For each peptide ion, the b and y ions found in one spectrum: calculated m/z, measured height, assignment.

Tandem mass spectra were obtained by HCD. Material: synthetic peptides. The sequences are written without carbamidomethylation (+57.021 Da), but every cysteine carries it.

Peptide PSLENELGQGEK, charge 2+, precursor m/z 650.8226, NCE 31
147.113|537 <y(1)>,
185.092|1000 <b(2)>,
276.155|61 <y(2)>,
298.176|262 <b(3)>,
333.177|453 <y(3)>,
427.219|446 <b(4)>,
461.235|126 <y(4)>,
518.257|790 <y(5)>,
541.262|151 <b(5)>,
558.780|94 <y(10)^2>,
602.296|51 <y(11)^2>,
631.341|554 <y(6)>,
670.304|156 <b(6)>,
760.384|289 <y(7)>,
783.388|132 <b(7)>,
840.410|62 <b(8)>,
874.427|836 <y(8)>,
1003.469|654 <y(9)>,
1025.490|74 <b(10)>,
1116.553|645 <y(10)>,
1154.532|64 <b(11)>,
1203.585|862 <y(11)>

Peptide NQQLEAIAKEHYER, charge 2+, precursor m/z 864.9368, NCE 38
175.119|903 <y(1)>,
243.109|894 <b(2)>,
371.167|816 <b(3)>,
467.225|225 <y(3)>,
604.284|535 <y(4)>,
733.326|273 <y(5)>,
861.421|205 <y(6)>,
932.458|1000 <y(7)>,
1045.542|508 <y(8)>,
1116.580|647 <y(9)>,
1245.622|529 <y(10)>,
1358.706|206 <y(11)>

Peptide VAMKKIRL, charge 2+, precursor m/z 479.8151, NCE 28
132.102|348 <y(1)>,
171.113|548 <b(2)>,
288.203|244 <y(2)>,
329.242|270 <y(5)^2>,
394.762|944 <y(6)^2>,
401.287|207 <y(3)>,
414.268|204 <b(7)^2>,
430.281|1000 <y(7)^2>,
529.382|721 <y(4)>,
657.477|672 <y(5)>,
788.518|677 <y(6)>,
859.555|175 <y(7)>

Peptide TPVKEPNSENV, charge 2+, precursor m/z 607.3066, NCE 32
118.086|227 <y(1)>,
199.108|618 <b(2)>,
232.129|1000 <y(2)>,
298.176|542 <b(3)>,
383.708|137 <b(7)^2>,
426.271|323 <b(4)>,
427.224|210 <b(8)^2>,
491.746|471 <b(9)^2>,
548.767|416 <b(10)^2>,
555.314|899 <b(5)>,
556.783|416 <y(10)^2>,
652.366|65 <b(6)>,
659.299|344 <y(6)>,
766.409|316 <b(7)>,
788.342|104 <y(7)>,
853.441|327 <b(8)>,
916.437|502 <y(8)>,
982.484|920 <b(9)>,
1015.505|339 <y(9)>,
1096.527|163 <b(10)>,
1112.558|88 <y(10)>

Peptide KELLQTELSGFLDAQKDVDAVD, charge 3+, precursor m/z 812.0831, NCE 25
134.045|36 <y(1)>,
233.113|188 <y(2)>,
258.145|8 <b(2)>,
304.150|23 <y(3)>,
419.177|19 <y(4)>,
421.735|12 <b(7)^2>,
478.277|12 <b(8)^2>,
484.313|20 <b(4)>,
521.793|16 <b(9)^2>,
550.303|15 <b(10)^2>,
612.372|21 <b(5)>,
623.838|78 <b(11)^2>,
680.380|67 <b(12)^2>,
713.419|9 <b(6)>,
737.893|54 <b(13)^2>,
761.368|30 <y(7)>,
773.412|21 <b(14)^2>,
837.441|34 <b(15)^2>,
842.462|22 <b(7)>,
889.426|18 <y(8)>,
901.488|22 <b(16)^2>,
955.546|42 <b(8)>,
959.002|117 <b(17)^2>,
960.463|18 <y(9)>,
1008.536|114 <b(18)^2>,
1042.578|22 <b(9)>,
1066.050|377 <b(19)^2>,
1075.490|43 <y(10)>,
1099.599|46 <b(10)>,
1101.568|1000 <b(20)^2>,
1151.102|25 <b(21)^2>,
1188.574|13 <y(11)>,
1246.668|46 <b(11)>,
1359.752|11 <b(12)>

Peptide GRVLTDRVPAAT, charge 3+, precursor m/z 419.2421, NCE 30
120.066|509 <y(1)>,
191.103|63 <y(2)>,
214.130|39 <b(2)>,
313.198|23 <b(3)>,
359.193|9 <y(4)>,
399.733|267 <b(7)^2>,
426.282|25 <b(4)>,
449.267|269 <b(8)^2>,
497.793|116 <b(9)^2>,
527.330|13 <b(5)>,
533.312|1000 <b(10)^2>,
568.830|571 <b(11)^2>,
642.357|97 <b(6)>,
1065.616|6 <b(10)>

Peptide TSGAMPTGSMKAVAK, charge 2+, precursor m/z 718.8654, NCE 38
147.113|342 <y(1)>,
189.087|184 <b(2)>,
218.150|207 <y(2)>,
246.108|870 <b(3)>,
317.146|1000 <b(4)>,
317.218|86 <y(3)>,
388.255|165 <y(4)>,
448.186|85 <b(5)>,
495.276|253 <y(10)^2>,
516.350|185 <y(5)>,
734.423|58 <y(7)>,
791.444|240 <y(8)>,
892.492|243 <y(9)>,
989.545|950 <y(10)>,
1120.585|85 <y(11)>